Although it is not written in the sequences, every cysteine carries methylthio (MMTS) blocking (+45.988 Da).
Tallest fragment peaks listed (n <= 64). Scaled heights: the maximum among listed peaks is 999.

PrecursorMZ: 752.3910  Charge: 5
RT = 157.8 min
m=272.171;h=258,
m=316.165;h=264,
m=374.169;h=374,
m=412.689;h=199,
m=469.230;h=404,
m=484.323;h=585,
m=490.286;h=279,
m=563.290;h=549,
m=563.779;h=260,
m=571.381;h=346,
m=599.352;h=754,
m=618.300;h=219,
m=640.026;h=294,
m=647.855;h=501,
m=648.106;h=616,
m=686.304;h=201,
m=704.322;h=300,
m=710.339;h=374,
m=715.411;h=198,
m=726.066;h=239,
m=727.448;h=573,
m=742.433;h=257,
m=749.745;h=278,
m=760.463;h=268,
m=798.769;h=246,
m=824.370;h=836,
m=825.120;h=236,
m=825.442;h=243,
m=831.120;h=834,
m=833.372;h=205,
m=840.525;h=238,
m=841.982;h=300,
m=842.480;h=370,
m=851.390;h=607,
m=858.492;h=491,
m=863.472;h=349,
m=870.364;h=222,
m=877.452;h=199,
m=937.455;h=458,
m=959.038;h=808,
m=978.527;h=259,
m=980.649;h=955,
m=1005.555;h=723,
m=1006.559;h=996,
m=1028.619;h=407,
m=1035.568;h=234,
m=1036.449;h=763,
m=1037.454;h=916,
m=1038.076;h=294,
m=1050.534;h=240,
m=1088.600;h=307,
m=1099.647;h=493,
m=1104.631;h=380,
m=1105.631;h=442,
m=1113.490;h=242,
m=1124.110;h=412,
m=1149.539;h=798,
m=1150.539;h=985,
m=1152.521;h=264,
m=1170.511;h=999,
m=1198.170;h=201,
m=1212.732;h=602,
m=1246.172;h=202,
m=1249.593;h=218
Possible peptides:
1. DKPEFSFFDGPPFATGTPHYGHILASTIKDIVPR | 0.90
PTMs: none
Chemical formula: C176H257N43O49
Mass error: +6.5 ppm
Cleavages seen: 20 of 33
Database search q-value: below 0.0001
Fragment matches:
m=272.171;h=258 [y2+],
m=316.165;h=264 [int(PFA)],
m=374.169;h=374 [int(PEF)],
m=412.689;h=199 [n/a],
m=469.230;h=404 [n/a],
m=484.323;h=585 [y4+],
m=490.286;h=279 [n/a],
m=563.290;h=549 [n/a],
m=563.779;h=260 [n/a],
m=571.381;h=346 [n/a],
m=599.352;h=754 [y5+],
m=618.300;h=219 [n/a],
m=640.026;h=294 [n/a],
m=647.855;h=501 [n/a],
m=648.106;h=616 [n/a],
m=686.304;h=201 [b6-H2O+],
m=704.322;h=300 [b6+],
m=710.339;h=374 [n/a],
m=715.411;h=198 [n/a],
m=726.066;h=239 [y20+++],
m=727.448;h=573 [y6+],
m=742.433;h=257 [n/a],
m=749.745;h=278 [y21+++],
m=760.463;h=268 [y14++],
m=798.769;h=246 [y22+++],
m=824.370;h=836 [n/a],
m=825.120;h=236 [n/a],
m=825.442;h=243 [n/a],
m=831.120;h=834 [y23+++],
m=833.372;h=205 [b7-H2O+],
m=840.525;h=238 [y7+],
m=841.982;h=300 [y15++],
m=842.480;h=370 [y15++ isotope],
m=851.390;h=607 [b7+],
m=858.492;h=491 [n/a],
m=863.472;h=349 [y24+++],
m=870.364;h=222 [n/a],
m=877.452;h=199 [n/a],
m=937.455;h=458 [n/a],
m=959.038;h=808 [y17++],
m=978.527;h=259 [n/a],
m=980.649;h=955 [n/a],
m=1005.555;h=723 [n/a],
m=1006.559;h=996 [n/a],
m=1028.619;h=407 [y9+],
m=1035.568;h=234 [n/a],
m=1036.449;h=763 [n/a],
m=1037.454;h=916 [n/a],
m=1038.076;h=294 [y19++],
m=1050.534;h=240 [n/a],
m=1088.600;h=307 [y20++],
m=1099.647;h=493 [y10+],
m=1104.631;h=380 [n/a],
m=1105.631;h=442 [n/a],
m=1113.490;h=242 [b9+],
m=1124.110;h=412 [y21++],
m=1149.539;h=798 [n/a],
m=1150.539;h=985 [n/a],
m=1152.521;h=264 [n/a],
m=1170.511;h=999 [b10+],
m=1198.170;h=201 [n/a],
m=1212.732;h=602 [y11+],
m=1246.172;h=202 [y23++],
m=1249.593;h=218 [n/a]

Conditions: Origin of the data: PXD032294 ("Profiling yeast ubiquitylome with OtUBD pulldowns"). Species: Saccharomyces cerevisiae. Recorded for this sample: material: whole cell lysate, affinity pulldown eluate; medium: YPD; time: mid-exponential phase. The digest was prepared with trypsin. MS used: Q Exactive.